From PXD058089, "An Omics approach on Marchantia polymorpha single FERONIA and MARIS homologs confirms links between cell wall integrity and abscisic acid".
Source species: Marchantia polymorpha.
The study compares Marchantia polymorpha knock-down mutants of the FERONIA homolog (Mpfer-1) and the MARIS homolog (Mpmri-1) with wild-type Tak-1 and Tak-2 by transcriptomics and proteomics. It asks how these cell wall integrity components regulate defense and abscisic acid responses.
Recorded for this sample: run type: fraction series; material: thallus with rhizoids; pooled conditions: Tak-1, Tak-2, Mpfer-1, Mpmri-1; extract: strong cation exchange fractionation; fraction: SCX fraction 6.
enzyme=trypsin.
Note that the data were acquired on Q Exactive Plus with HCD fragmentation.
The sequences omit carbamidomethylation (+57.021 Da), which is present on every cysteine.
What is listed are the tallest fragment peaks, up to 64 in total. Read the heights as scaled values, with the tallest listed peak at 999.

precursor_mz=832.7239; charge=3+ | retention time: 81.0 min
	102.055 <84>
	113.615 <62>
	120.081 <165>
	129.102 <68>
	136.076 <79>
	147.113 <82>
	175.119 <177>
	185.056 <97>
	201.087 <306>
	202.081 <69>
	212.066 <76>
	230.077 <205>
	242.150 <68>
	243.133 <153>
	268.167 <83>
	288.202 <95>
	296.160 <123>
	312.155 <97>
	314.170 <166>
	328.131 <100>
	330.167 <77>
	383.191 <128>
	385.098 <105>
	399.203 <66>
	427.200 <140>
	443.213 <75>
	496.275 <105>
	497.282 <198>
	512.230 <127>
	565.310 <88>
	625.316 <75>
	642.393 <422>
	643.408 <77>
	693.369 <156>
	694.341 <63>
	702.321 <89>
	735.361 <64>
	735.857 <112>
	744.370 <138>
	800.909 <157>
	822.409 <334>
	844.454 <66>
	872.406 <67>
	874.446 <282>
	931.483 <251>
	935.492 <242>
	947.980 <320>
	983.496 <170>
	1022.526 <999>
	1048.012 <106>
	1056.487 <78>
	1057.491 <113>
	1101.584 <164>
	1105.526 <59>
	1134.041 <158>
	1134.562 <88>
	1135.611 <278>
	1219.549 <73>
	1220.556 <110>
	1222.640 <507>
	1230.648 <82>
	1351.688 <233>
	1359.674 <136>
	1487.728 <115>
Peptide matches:
* DNGDEAFFIQEEGISSDPELRK (99%)
PTMs: none
Theoretical neutral mass: 2495.1452 Da
Mass error: +1.9 ppm
Intensity explained: 37%
Cleavages seen: 15 of 21
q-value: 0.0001
Observed mass: 2495.150 Da
Residues the ladder does not order: D1-N2, G13-I14, S16-D17, P18-R21
Marked peaks:
m/z 642.39: y5
m/z 947.98: y16(2+)
m/z 874.45: y15(2+)
m/z 931.48: y8
m/z 230.08: b2
m/z 983.50: y17(2+)
m/z 120.08: imm. F
m/z 1101.58: y10
m/z 1134.04: y20(2+)
m/z 800.91: y14(2+)
m/z 744.37: y13(2+)
m/z 1359.67: y12
m/z 1487.73: y13
m/z 735.86: y13-NH3(2+)
m/z 1048.01: y18(2+)
m/z 385.10: b4-NH3
m/z 102.06: imm. E
m/z 1230.65: y11
m/z 147.11: y1
m/z 212.07: b2-H2O
m/z 202.08: a2
m/z 129.10: y1-H2O
m/z 844.45: y7
m/z 735.36: y13-H2O(2+)
m/z 1105.53: y19(2+)
Apparently also in the isolation window: EALESISLEQNYLR [z=2] - y1 175.12, b2 201.09, y2 288.20, b3 314.17, b4 443.21, y4 565.31, y5 693.37, y6 822.41, y7 935.49, y8 1022.53, y9 1135.61, y10 1222.64, y11 1351.69